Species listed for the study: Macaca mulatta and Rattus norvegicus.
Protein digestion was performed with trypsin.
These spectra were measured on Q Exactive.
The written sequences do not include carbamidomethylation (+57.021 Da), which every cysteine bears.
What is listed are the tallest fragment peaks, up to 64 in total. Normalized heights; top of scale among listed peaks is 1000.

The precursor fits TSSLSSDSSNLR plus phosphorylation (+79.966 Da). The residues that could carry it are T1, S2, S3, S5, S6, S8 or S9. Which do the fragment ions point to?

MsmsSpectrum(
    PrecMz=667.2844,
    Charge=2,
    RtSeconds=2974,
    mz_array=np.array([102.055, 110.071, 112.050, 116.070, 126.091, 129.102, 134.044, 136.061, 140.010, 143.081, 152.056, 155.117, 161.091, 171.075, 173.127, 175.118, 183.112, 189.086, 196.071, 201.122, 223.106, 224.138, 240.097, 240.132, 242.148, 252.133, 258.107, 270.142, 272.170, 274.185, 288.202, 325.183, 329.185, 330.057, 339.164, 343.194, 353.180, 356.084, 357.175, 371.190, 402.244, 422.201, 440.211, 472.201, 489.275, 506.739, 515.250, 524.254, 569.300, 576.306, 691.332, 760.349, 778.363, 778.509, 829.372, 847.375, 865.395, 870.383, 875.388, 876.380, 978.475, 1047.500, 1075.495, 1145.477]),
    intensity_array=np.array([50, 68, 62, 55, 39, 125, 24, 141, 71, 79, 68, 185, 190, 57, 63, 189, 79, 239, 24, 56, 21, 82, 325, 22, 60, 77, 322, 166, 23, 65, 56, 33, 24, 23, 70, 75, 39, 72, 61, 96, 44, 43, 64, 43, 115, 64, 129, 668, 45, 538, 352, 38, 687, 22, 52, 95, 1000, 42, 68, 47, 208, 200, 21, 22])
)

ion(s): b2 at 189.086 and y10 at 1145.477 | fits: S3 | does not fit: S2. There is a fit between b2 at 189.086 and y10 at 1145.477 and S3, and none between b2 at 189.086 and y10 at 1145.477 and T1. Ion(s) b3 at 356.084, y8 at 865.395 and y9 at 978.475: match for S3, no match for S5. S3 carries the modification: TSS[Phospho]LSSDSSNLR.

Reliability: high, 99%
Labelled peaks:
a2 161.091
b2-H2O 171.075
int(LS-CO) 173.127
y1 175.118
int(LS-H2O) 183.112
b2 189.086
int(LS) 201.122
b3-H3PO4 258.107
y2 288.202
b3 356.084
b4-H3PO4 371.190
y3 402.244
y4 489.275
y10-H3PO4 2+ 524.254
y5 576.306
y6 691.332
y7-H2O 760.349
y7 778.363
y8 865.395
y9 978.475
y10-H3PO4 1047.500
y10 1145.477